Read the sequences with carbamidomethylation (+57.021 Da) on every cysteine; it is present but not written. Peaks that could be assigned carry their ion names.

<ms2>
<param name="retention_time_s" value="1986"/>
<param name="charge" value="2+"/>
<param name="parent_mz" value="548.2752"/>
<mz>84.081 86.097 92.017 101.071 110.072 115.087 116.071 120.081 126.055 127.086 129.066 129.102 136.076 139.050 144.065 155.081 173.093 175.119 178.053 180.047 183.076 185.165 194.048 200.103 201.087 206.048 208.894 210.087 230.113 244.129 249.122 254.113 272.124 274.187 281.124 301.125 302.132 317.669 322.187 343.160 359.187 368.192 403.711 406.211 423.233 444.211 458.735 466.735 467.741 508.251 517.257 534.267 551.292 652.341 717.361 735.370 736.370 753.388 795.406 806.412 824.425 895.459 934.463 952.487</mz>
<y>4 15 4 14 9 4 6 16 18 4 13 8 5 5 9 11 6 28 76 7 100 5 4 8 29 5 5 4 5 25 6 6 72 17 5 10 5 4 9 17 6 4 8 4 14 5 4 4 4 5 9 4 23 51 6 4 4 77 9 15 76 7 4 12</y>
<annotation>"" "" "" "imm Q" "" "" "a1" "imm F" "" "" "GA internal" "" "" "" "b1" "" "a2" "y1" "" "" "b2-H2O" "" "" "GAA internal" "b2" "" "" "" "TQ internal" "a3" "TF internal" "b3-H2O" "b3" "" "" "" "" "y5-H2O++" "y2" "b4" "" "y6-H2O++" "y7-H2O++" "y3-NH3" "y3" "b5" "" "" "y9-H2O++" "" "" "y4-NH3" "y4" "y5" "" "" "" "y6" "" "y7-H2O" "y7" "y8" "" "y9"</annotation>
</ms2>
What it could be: {"[+42.0106]-TGAATTQTFR": "very high"}
Modified residues: acetylation on the N-terminus | Chemical formula: C46H74N14O17 | Precursor mass error: +0.2 ppm | Explained intensity: 70% | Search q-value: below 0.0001 | Organism: Amycolatopsis mediterranei | Order not shown by the fragments: none

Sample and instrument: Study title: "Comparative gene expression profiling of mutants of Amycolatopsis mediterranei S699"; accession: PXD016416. The sample under study is from Amycolatopsis mediterranei S699. Recorded for this sample: material: cells. Enzymatic digestion was performed using trypsin. Data were collected on Q Exactive.